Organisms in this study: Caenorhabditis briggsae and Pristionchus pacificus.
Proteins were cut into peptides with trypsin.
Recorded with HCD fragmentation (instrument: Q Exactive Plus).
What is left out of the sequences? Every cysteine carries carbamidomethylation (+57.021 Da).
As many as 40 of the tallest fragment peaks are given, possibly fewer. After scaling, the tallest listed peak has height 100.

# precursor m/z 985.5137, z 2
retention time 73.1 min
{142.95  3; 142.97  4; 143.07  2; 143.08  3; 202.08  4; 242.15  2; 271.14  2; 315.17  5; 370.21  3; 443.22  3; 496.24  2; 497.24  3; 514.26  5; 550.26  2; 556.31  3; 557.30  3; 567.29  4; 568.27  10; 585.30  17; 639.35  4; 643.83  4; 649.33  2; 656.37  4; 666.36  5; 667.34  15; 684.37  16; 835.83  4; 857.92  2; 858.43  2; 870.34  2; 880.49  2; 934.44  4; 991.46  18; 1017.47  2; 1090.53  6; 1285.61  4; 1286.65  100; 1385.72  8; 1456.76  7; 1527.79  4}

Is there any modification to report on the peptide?
No reportable modification.

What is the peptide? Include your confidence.
SNIQAAVPVVGPSVTCQSR
Chance of being right: 99%

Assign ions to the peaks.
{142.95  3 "unknown"; 142.97  4 "unknown"; 143.07  2 "unknown"; 143.08  3 "unknown"; 202.08  4 "b2"; 242.15  2 "int. IQ"; 271.14  2 "int. QAA"; 315.17  5 "b3"; 370.21  3 "int. QAAV"; 443.22  3 "b4"; 496.24  2 "unknown"; 497.24  3 "b5-NH3"; 514.26  5 "b5"; 550.26  2 "unknown"; 556.31  3 "unknown"; 557.30  3 "a6"; 567.29  4 "b6-H2O"; 568.27  10 "b6-NH3"; 585.30  17 "b6"; 639.35  4 "unknown"; 643.83  4 "y12++"; 649.33  2 "unknown"; 656.37  4 "a7"; 666.36  5 "b7-H2O"; 667.34  15 "b7-NH3"; 684.37  16 "b7"; 835.83  4 "unknown"; 857.92  2 "unknown"; 858.43  2 "unknown"; 870.34  2 "unknown"; 880.49  2 "b9"; 934.44  4 "y8"; 991.46  18 "y9"; 1017.47  2 "unknown"; 1090.53  6 "y10"; 1285.61  4 "unknown"; 1286.65  100 "y12"; 1385.72  8 "y13"; 1456.76  7 "y14"; 1527.79  4 "y15"}

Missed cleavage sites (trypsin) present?
None present.

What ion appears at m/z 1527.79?
m/z 1527.79 represents y15, namely the last 15 residues (AAVPVVGPSVTCQSR), charge 1+.

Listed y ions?
y8, y9, y10, y12, y13, y14 and y15.